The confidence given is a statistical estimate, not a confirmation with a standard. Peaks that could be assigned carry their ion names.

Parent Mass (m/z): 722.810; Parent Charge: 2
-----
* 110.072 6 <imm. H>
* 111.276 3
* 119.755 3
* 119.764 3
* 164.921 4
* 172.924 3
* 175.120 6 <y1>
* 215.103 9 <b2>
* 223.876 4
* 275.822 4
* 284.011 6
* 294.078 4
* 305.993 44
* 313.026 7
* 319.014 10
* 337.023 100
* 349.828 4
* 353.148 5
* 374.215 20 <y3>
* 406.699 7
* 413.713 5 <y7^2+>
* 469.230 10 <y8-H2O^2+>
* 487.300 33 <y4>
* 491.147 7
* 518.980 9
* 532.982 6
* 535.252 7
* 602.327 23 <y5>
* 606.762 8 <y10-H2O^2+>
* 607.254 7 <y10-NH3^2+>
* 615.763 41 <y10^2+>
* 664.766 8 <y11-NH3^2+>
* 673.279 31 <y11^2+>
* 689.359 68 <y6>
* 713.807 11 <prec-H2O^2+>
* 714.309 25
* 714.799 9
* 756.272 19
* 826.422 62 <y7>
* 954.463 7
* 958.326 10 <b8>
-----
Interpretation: VDC[Carbamidomethyl]DQ[Deamidated]HSDIAQR - 99%
Elemental formula: C56H89N19O24S | Matched intensity: 55% | Bond coverage: 8 of 11 | Protein match: Endoplasmic reticulum resident protein 44 (ERP44, Q9BS26) | Protein positions: 90-101 | Protein's organism: Homo sapiens | Neutral mass: 1443.605 Da | Stretches of unproven order: C3-Q5, A10-Q11

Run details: The sample under study is from Homo sapiens. The enzyme used for digestion was trypsin. Which fragmentation method? HCD.